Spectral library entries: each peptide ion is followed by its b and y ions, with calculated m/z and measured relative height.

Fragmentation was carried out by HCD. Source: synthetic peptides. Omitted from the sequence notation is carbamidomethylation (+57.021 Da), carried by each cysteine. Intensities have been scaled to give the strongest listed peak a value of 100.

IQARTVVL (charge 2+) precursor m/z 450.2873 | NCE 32
132.102	37	y1+
231.170	16	y2+
242.150	14	b2+
285.672	7	b5++
313.187	2	b3+
335.206	7	b6++
384.740	4	b7++
469.288	7	b4+
570.336	32	b5+
587.388	6	y5+
658.425	100	y6+
669.404	96	b6+
768.473	40	b7+
786.483	68	y7+

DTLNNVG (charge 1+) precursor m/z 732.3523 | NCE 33
217.082	100	b2+
330.166	26	b3+
444.209	54	b4+
558.252	88	b5+
657.320	69	b6+

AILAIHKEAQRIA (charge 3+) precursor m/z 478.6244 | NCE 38
185.128	51	b2+
203.139	1	y2+
298.213	9	b3+
359.240	5	y3+
408.240	11	y7++
476.770	100	y8++
487.299	8	y4+
533.312	18	y9++
558.336	33	y5+
568.830	26	y10++
616.367	4	b11++
625.372	40	y11++
681.914	2	y12++
687.378	67	y6+
815.473	81	y7+
952.532	30	y8+
1065.616	4	y9+
1136.653	2	y10+

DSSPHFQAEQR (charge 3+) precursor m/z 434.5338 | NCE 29
175.119	7	y1+
203.066	16	b2+
252.132	1	y4++
303.178	33	y2+
389.696	2	y6++
432.220	15	y3+
458.225	100	y7++
503.257	30	y4+
506.752	60	y8++
550.268	19	y9++
593.784	10	y10++
631.316	29	y5+
778.384	61	y6+
915.443	13	y7+
1012.496	1	y8+

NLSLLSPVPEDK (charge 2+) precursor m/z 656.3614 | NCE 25
147.113	2	y1+
228.134	77	b2+
262.140	7	y2+
315.166	20	b3+
391.182	1	y3+
428.250	18	b4+
488.235	85	y4+
541.334	20	b5+
542.798	2	y10++
587.304	2	y5+
599.340	1	y11++
628.366	11	b6+
684.356	54	y6+
725.419	1	b7+
771.388	98	y7+
824.488	10	b8+
884.472	68	y8+
997.556	34	y9+
1084.589	100	y10+

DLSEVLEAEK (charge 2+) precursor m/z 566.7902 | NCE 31
147.113	9	y1+
229.118	39	b2+
276.155	6	y2+
316.150	17	b3+
347.193	21	y3+
445.193	6	b4+
452.735	2	y8++
476.235	20	y4+
544.261	3	b5+
589.319	35	y5+
688.388	39	y6+
817.430	23	y7+
904.462	100	y8+

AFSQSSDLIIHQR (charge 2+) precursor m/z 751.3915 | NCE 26
175.119	11	y1+
219.113	32	b2+
303.178	26	y2+
306.145	11	b3+
434.203	5	b4+
440.236	58	y3+
553.320	58	y4+
598.823	16	y10++
642.339	100	y11++
666.405	26	y5+
715.873	16	y12++
723.294	11	b7+
779.489	21	y6+
836.378	11	b8+
894.516	21	y7+
949.463	11	b9+
981.548	32	y8+
1068.580	58	y9+
1196.638	11	y10+
1199.605	5	b11+
1283.670	21	y11+
1327.664	5	b12+

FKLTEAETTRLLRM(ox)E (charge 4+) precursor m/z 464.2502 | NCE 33
148.060	15	y1+
245.655	2	b4++
276.171	14	b2+
295.096	3	y2+
310.176	4	b5++
345.695	2	b6++
389.255	7	b3+
417.237	3	y6++
451.197	4	y3+
467.761	16	y7++
490.302	11	b4+
511.264	1	b9++
518.284	100	y8++
564.281	6	y4+
569.642	6	y14+++
582.806	70	y9++
618.324	58	y10++
619.345	21	b5+
677.365	4	y5+
682.846	8	y11++
690.382	8	b6+
733.369	7	y12++
789.911	5	y13++

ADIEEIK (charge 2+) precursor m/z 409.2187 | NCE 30
147.113	25	y1+
187.071	43	b2+
260.197	49	y2+
300.155	4	b3+
316.187	11	y5++
389.239	21	y3+
429.198	2	b4+
518.282	77	y4+
558.241	2	b5+
631.366	100	y5+
746.393	66	y6+

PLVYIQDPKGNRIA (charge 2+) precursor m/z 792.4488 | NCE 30
211.144	59	b2+
310.213	45	b3+
473.276	32	b4+
530.305	9	y5+
556.311	8	b10++
586.360	10	b5+
637.846	14	y11++
687.380	26	y12++
691.383	4	b12++
714.419	4	b6+
743.922	7	y13++
747.925	5	b13++
755.452	100	y7+
829.445	21	b7+
870.479	20	y8+
998.538	33	y9+
1111.615	24	b10+
1274.685	36	y11+
1373.754	11	y12+
1486.838	2	y13+

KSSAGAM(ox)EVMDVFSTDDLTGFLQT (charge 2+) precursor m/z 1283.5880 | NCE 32
120.066	6	y1+
216.134	8	b2+
248.124	100	y2+
303.166	5	b3+
361.208	44	y3+
374.203	18	b4+
431.225	12	b5+
502.262	26	b6+
508.277	9	y4+
565.298	8	y5+
611.776	17	b12++
649.297	27	b7+
666.346	28	y6+
685.310	14	b13++
728.826	8	b14++
778.340	38	b8+
779.350	12	b15++
877.408	72	b9+
894.377	28	b17++
950.919	8	b18++
1001.443	14	b19++
1008.449	37	b10+
1029.953	8	b20++
1123.476	42	b11+
1222.544	69	b12+
1369.613	42	b13+
1456.645	8	b14+

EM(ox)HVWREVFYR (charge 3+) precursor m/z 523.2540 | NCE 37
175.119	20	y1+
277.085	2	b2+
338.182	6	y2+
350.150	5	b5++
414.144	2	b3+
435.235	13	y6++
485.251	18	y3+
528.275	93	y7++
577.809	100	y8++
584.319	11	y4+
646.338	55	y9++
713.362	13	y5+

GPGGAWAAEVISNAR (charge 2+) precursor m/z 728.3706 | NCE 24
269.124	18	b4+
340.162	64	b5+
447.231	36	y4+
526.241	64	b6+
560.315	36	y5+
597.278	45	b7+
659.383	27	y6+
668.315	27	b8+
699.860	9	y14++
788.426	45	y7+
797.358	9	b9+
859.463	91	y8+
896.426	9	b10+
930.500	100	y9+
1009.510	18	b11+
1116.580	91	y10+
1187.617	9	y11+
1301.660	9	y13+